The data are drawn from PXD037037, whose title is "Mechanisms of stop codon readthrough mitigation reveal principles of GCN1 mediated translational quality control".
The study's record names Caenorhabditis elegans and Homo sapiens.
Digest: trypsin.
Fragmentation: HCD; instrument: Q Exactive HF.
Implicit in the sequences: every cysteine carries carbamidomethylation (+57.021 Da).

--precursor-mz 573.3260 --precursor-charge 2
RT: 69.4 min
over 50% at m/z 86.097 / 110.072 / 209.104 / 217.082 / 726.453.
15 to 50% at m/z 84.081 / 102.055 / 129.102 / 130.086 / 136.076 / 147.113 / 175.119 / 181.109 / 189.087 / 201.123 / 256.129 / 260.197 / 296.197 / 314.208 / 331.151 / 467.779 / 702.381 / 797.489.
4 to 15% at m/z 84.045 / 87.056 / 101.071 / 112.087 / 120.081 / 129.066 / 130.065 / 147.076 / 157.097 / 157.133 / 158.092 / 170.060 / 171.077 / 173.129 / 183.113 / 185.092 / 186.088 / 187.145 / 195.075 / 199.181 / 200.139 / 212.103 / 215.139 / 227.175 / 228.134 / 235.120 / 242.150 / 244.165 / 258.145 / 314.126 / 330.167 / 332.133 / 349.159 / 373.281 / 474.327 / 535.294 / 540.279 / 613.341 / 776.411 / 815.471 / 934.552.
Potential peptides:
* NPHAPLEVLR: probable, 90%
Modified residues: none
Monoisotopic mass: 1144.6353 Da
Explained intensity: 37%
Backbone bonds with an ion: 4 of 9
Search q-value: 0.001
Neutral mass: 1144.637 Da
Order not fixed by the main ion series: N1-P2, P5-L9
Peak assignments: 84.05 -> E-H2O immonium, 86.10 -> L/I immonium, 87.06 -> a1, 102.06 -> E immonium, 110.07 -> H immonium, 112.09 -> R-NH3 immonium, 158.09 -> y1-NH3, 175.12 -> y1, 195.08 -> b2-NH3, 212.10 -> b2, 331.15 -> b3-H2O, 332.13 -> b3-NH3, 349.16 -> b3, 467.78 -> y8 2+, 726.45 -> y6, 797.49 -> y7, 934.55 -> y8